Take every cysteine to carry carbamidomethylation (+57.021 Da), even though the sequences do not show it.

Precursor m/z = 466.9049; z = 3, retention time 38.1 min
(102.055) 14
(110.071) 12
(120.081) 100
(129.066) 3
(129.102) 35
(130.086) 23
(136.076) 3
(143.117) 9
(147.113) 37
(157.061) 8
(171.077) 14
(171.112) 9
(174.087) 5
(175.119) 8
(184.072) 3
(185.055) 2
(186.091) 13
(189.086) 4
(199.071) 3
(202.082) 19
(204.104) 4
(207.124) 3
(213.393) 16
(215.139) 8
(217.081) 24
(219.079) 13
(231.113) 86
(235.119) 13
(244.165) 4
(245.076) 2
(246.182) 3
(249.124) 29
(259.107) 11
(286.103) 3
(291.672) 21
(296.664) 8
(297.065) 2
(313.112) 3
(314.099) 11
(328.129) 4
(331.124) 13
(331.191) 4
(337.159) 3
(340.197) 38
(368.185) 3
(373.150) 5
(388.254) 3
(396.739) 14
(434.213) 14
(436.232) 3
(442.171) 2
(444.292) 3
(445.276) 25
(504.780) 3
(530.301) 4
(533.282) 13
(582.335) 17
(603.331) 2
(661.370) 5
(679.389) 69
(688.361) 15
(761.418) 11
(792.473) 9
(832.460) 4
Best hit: EFNSELPHGAAVK
Assignment confidence: 99%
Modified residues: none
Chemical formula: C62H95N17O20
Calculated mass: 1397.6939 Da
Matched intensity: 70%
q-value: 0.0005
Protein's organism: Dreissena polymorpha
Neutral mass: 1397.693 Da
Residues whose order the peaks leave open: E1-N3, S4-E5
Peak labels: y1 +K (147.113) | y2 +V (246.182) | y4 +AA (388.254) | y5 +G (445.276) | y6 +H (582.335) | y6^2 (291.672) | y7 +P (679.389) | y7^2 (340.197) | y8 +L (792.473) | y8^2 (396.739) | y10^2 +SE (504.780) | y1-H2O (129.102) | y1-NH3 (130.086) | b2-H2O (259.107) | b3-H2O (373.150) | a1 (102.055) | a2 (249.124) | GA internal (129.066) | AV-CO internal (143.117) | AV internal (171.112) | NS-CO internal (174.087) | NS-H2O internal (184.072) | SE-CO internal (189.086) | SE-H2O internal (199.071) | NS internal (202.082) | PH-CO internal (207.124) | SE internal (217.081) | PH internal (235.119) | NSE-H2O internal (313.112) | NSE internal (331.124) | HGAA internal (337.159) | PHGAA internal (434.213) | PHGAAV internal (533.282) | immonium H (110.071) | immonium F (120.081)

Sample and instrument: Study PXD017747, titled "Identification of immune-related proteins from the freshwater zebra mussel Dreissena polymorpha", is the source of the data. The sample was prepared from Dreissena polymorpha. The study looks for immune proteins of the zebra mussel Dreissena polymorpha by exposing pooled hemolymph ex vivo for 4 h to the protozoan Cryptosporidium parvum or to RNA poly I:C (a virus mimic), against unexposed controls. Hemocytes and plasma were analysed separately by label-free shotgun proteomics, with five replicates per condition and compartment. Digestion: trypsin. Spectra from Q Exactive HF.